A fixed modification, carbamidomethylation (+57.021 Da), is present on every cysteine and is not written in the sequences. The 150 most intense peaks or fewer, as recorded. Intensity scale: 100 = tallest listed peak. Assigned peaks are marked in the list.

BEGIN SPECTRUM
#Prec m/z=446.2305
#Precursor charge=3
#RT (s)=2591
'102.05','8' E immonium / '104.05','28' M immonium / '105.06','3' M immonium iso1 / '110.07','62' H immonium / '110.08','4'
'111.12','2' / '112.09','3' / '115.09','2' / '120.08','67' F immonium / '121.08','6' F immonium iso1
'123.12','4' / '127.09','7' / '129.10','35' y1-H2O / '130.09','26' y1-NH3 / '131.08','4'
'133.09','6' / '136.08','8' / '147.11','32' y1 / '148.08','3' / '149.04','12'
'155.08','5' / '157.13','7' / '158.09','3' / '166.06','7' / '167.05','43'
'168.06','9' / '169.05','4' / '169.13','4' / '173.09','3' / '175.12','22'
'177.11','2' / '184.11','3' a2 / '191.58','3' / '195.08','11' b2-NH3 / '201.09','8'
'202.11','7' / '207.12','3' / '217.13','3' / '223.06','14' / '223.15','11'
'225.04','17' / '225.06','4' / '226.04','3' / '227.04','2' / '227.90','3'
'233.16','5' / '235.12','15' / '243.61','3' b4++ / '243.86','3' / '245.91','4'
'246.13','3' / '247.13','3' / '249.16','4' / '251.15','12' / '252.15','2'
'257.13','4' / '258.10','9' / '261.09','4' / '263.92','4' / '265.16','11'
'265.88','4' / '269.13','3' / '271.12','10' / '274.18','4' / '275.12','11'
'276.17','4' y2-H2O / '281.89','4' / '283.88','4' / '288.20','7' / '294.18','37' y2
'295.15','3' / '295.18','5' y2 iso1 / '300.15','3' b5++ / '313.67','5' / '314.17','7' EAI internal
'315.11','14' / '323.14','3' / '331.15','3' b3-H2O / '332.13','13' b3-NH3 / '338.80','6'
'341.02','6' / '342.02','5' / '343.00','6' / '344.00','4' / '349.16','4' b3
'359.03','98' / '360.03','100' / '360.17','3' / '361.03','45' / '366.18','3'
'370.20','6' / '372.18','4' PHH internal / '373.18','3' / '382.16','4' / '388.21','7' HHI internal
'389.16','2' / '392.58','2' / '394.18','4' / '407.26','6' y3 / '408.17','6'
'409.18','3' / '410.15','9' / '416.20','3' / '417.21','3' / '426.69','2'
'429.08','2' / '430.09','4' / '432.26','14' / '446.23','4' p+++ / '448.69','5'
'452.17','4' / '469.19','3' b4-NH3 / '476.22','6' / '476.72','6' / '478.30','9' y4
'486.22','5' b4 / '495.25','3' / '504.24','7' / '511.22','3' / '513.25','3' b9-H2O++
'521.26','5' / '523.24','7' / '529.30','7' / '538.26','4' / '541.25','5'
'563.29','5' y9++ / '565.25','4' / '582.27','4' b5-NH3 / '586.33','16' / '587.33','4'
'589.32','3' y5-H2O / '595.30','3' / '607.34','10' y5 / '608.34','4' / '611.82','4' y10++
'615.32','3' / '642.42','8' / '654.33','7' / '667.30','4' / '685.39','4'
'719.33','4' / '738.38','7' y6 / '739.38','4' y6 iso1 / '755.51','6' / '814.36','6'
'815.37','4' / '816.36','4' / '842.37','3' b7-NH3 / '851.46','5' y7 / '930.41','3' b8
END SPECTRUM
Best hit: NPHHIMEAIFK (confident, 99%)
PTMs: none | Chemical formula: C61H93N17O15S | Calculated mass: 1335.6758 Da | Matched intensity: 34% | Bonds covered: 10 of 10 | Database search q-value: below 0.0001 | Precursor neutral mass: 1335.670 Da

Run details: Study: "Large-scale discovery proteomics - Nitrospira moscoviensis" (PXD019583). Organism(s): Nitrospira moscoviensis. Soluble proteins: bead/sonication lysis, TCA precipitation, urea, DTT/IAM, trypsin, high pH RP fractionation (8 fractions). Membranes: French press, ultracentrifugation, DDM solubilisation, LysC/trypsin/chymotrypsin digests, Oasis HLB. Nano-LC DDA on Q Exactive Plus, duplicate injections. The sample: run type: fraction series; strain: M-1; genome: NZ_CP011801.1; material: cells; medium: NOB mineral salts medium with nitrite; setting: membrane bioreactor, steady state; extract: soluble protein fraction, high pH reversed-phase fractionated; fraction: high pH fraction 8. The proteins had been digested by trypsin.